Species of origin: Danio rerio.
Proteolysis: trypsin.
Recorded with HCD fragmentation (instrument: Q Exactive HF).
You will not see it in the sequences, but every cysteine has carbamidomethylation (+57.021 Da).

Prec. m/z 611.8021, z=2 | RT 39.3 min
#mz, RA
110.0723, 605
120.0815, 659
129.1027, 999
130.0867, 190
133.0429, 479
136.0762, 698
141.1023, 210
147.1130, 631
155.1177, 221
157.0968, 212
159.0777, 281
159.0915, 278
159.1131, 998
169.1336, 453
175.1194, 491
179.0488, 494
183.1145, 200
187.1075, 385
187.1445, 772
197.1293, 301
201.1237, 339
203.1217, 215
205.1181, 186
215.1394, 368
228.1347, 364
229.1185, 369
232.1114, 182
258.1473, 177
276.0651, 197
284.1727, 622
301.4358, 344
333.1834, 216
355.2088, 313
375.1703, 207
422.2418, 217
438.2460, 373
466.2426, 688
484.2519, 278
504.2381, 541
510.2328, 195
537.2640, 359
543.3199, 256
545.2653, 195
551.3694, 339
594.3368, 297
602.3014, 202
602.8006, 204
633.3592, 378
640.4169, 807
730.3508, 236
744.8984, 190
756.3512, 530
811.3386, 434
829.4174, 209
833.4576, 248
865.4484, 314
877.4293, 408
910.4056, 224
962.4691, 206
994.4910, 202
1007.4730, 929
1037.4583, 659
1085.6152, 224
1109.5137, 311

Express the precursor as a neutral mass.
Computed: 1221.590 Da. Method: (m/z − 1.00728) × 2.

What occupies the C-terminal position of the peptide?
Residue: lysine (K).

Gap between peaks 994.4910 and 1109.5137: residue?
Spacing 115.0227 -> aspartate (D), residue mass 115.0269.

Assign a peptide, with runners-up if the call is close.
#1 LDESQIDAGFK, probability 99%

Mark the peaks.
imm(F) 120.0815, y1-H2O 129.1027, y1-NH3 130.0867, y1 147.1130, a2 201.1237, b2 229.1185, y4 422.2418, y5 537.2640, parent-H2O++ 602.8006, y8 865.4484, y9 994.4910, y10 1109.5137

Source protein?
Calpain-1 catalytic subunit (capn1, Q7ZUR1), residues 528 to 538.

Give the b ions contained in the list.
b2.

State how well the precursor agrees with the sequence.
Calc. m/z 611.8011, error +1.6 ppm.